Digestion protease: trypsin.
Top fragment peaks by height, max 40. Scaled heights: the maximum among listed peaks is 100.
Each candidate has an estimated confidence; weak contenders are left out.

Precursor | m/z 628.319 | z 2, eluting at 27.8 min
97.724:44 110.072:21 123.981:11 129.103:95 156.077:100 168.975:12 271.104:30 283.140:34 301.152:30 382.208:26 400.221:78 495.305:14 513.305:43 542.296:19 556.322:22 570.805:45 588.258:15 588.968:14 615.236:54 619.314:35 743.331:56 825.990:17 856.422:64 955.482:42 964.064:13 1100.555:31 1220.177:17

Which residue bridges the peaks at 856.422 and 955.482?
The gap equals 99.060 and corresponds to valine (V), which has a residue mass of 99.068.

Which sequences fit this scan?
N(deam)GKVLKSEQDH
Conf.: 99%

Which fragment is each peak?
mz,ion
156.08,y1
271.10,y2
615.24,y5
743.33,y6
856.42,y7
955.48,y8
542.30,y9^2+
570.81,y10^2+
301.15,b3
400.22,b4
513.31,b5
1100.56,b10
283.14,b3-H2O
382.21,b4-H2O
619.31,parent-H2O^2+
110.07,H immonium